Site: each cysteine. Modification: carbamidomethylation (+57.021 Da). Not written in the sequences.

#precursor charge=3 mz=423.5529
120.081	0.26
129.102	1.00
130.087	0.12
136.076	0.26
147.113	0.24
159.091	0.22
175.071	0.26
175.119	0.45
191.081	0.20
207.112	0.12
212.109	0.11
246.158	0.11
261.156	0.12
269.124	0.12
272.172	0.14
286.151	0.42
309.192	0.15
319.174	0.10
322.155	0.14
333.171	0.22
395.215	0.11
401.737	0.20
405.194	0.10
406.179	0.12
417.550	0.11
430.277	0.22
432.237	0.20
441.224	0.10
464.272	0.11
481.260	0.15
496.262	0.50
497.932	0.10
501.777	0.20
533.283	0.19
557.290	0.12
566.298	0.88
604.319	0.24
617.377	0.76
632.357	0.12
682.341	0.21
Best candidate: HERIEATWAR
P(correct): 99%
Precursor error: -4.2 ppm | Matched intensity: 36% | Protein: Large ribosomal subunit protein bL17m (Mrpl17, Q9D8P4) | Protein's organism: Mus musculus | Observed mass: 1267.637 Da | Order not shown by the fragments: I4-E5
Annotated peaks: 566.298 = y9++, 175.119 = y1, 604.319 = y5, 333.171 = b5++, 159.091 = imm. W, 501.777 = y8++, 432.237 = y3, 533.283 = y4, 406.179 = b3-NH3, 557.290 = y9-H2O++, 395.215 = a3, 246.158 = y2, 417.550 = precursor-H2O+++, 212.109 = b3++, 405.194 = b3-H2O

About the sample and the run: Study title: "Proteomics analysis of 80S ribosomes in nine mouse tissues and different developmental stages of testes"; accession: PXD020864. Organism(s): Mus musculus. For digestion, trypsin was used. Fragment spectra were generated by HCD and measured on Orbitrap Fusion Lumos.